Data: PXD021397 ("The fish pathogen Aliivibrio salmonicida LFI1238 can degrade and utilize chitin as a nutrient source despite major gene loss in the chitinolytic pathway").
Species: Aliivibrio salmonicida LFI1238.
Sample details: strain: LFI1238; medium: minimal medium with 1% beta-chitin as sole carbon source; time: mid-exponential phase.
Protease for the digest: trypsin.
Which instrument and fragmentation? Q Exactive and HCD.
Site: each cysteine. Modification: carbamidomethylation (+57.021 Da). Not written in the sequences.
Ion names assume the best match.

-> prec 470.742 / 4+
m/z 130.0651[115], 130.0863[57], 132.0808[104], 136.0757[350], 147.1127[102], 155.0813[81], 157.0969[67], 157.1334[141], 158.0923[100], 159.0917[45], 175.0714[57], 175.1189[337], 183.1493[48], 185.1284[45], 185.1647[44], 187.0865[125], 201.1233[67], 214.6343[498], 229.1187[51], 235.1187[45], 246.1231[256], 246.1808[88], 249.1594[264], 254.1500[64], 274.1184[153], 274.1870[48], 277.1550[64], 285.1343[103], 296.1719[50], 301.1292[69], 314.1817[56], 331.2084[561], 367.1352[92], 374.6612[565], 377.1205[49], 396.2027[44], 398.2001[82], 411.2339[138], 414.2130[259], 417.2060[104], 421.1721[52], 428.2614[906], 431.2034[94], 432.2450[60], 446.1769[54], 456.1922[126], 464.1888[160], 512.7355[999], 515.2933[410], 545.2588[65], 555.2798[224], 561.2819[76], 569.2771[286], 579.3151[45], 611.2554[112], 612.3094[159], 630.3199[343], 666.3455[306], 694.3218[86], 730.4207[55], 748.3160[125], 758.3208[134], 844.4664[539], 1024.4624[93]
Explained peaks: 136.0757 (imm. Y) | 155.0813 (int PG) | 157.0969 (int GV) | 158.0923 (y1-NH3) | 175.1189 (y1) | 201.1233 (int DL-CO) | 214.6343 (y4^2) | 229.1187 (int DL) | 235.1187 (int PH) | 249.1594 (a2) | 254.1500 (int PGV) | 274.1870 (y2) | 277.1550 (b2) | 285.1343 (int HF) | 301.1292 (int YH) | 314.1817 (y3-NH3) | 331.2084 (y3) | 367.1352 (int HGGD) | 396.2027 (b3-H2O) | 398.2001 (b6^2) | 411.2339 (y4-NH3) | 414.2130 (b3) | 428.2614 (y4) | 464.1888 (int PHGGD) | 512.7355 (b9^2) | 515.2933 (y5) | 561.2819 (b4) | 569.2771 (b10^2) | 612.3094 (y6-H2O) | 630.3199 (y6) | 1024.4624 (b9)
Rank 1: LYHFPHGGDLIDSPGVR
Confidence: high, 99%
Chemical formula: C86H126N24O24
Bonds covered: 12 of 16
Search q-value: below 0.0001
From protein: Small ribosomal subunit biogenesis GTPase RsgA (rsgA, B6EMR4)
Residues: 254-270
Taxon: Aliivibrio salmonicida